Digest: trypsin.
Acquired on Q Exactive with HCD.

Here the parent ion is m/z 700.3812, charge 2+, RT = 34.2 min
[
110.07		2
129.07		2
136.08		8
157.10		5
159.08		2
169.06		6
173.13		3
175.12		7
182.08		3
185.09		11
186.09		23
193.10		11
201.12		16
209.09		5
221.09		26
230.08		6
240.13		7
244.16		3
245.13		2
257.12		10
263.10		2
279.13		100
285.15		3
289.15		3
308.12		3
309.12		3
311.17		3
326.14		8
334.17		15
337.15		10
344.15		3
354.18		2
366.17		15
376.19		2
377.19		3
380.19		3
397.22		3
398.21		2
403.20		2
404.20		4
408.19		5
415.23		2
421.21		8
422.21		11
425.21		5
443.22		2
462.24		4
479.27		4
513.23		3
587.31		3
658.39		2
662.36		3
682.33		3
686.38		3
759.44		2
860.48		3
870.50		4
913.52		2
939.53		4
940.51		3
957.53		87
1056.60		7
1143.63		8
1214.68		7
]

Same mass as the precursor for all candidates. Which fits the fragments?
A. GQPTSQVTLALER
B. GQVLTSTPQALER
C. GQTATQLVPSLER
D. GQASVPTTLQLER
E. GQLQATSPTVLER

GQASVPTTLQLER, labeled D.

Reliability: almost certain
Fragment ions: 169.06 (b2-17); 175.12 (y1); 186.09 (b2); 257.12 (b3); 326.14 (b4-18); 344.15 (b4); 415.23 (a5); 425.21 (b5-18); 443.22 (b5); 479.27 (y8^2+); 658.39 (y5); 759.44 (y6); 860.48 (y7); 939.53 (y8-18); 940.51 (y8-17); 957.53 (y8); 1056.60 (y9); 1143.63 (y10); 1214.68 (y11)